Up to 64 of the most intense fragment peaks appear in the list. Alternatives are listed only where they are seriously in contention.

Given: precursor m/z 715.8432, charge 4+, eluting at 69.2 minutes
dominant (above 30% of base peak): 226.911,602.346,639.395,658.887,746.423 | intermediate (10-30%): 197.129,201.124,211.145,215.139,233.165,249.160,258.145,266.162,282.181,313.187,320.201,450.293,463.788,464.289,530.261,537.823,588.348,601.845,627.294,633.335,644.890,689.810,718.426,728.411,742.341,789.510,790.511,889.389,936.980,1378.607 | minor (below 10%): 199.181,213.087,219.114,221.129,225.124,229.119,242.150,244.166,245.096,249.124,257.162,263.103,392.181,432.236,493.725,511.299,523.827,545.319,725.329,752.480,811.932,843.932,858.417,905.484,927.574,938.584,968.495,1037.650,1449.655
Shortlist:
1. HKPC[+47.9847]LFDPLALQAPC[+57.0215]LHEPDYGYK (40%)
2. other (60%)
Precursor neutral mass: 2859.344 Da
Fragment matches: [(530.26, "y4"), (742.34, "y6"), (1378.61, "y11"), (689.81, "y11++"), (1449.66, "y12"), (725.33, "y12++"), (266.16, "b2"), (627.29, "b5"), (889.39, "b7"), (493.73, "b8++")]

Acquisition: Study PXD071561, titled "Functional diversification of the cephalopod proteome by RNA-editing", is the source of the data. The sample is from Doryteuthis pealeii. Protein cleavage by trypsin. Mass spectrometer Orbitrap Exploris 480, fragmentation HCD.